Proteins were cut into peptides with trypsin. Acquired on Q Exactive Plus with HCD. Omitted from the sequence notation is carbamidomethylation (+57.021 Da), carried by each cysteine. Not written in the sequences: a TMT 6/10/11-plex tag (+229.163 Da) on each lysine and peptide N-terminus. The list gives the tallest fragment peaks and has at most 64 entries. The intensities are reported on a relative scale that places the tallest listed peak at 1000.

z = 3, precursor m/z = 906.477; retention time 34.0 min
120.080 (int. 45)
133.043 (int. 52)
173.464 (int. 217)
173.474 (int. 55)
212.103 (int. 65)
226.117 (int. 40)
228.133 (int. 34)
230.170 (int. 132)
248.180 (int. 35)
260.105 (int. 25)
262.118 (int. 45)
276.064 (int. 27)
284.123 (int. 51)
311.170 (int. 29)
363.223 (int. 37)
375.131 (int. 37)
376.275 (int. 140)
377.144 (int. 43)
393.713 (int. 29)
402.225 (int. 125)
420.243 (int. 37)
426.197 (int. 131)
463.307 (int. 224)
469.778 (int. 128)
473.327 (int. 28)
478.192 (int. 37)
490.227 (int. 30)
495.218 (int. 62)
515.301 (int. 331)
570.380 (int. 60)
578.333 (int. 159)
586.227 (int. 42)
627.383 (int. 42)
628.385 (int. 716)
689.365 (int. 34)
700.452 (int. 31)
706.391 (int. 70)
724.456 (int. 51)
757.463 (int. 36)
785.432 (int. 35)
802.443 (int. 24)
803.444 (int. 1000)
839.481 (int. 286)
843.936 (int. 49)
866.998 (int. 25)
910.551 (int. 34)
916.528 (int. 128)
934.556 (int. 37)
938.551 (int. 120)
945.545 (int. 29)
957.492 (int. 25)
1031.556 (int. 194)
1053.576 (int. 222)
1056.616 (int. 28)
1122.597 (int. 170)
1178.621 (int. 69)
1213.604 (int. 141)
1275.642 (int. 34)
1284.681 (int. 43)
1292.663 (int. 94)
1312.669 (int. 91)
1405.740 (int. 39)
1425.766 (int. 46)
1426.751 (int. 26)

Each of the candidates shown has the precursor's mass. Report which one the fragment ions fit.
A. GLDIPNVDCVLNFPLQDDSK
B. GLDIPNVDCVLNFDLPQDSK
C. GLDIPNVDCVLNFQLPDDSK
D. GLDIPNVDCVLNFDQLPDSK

B, i.e. GLDIPNVDCVLNFDLPQDSK.

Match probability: 0.99
Marked peaks: imm(F) at 120.080, imm(C(cam)) at 133.043, internal PN at 212.103, internal PQ at 226.117, internal LN at 228.133, intact tag at 230.170, internal CV at 260.105, internal NF at 262.118, internal DC at 276.064, internal PNV at 311.170, internal VDC at 375.131, y(1) at 376.275, internal NFD at 377.144, y(5)-NH3(2+) at 393.713, y(5)(2+) at 402.225, internal PNVD at 426.197, y(2) at 463.307, internal LNFD at 490.227, b(3) at 515.301, y(3) at 578.333, internal PNVDC at 586.227, b(4) at 628.385, y(4)-NH3 at 689.365, y(4) at 706.391, y(5)-H2O at 785.432, y(5) at 803.444, b(6) at 839.481, a(7) at 910.551, y(6) at 916.528, b(7) at 938.551, y(7) at 1031.556, b(8) at 1053.576, y(8) at 1178.621, b(9) at 1213.604, y(9)-NH3 at 1275.642, a(10) at 1284.681, y(9) at 1292.663, b(10) at 1312.669, y(10) at 1405.740, b(11) at 1425.766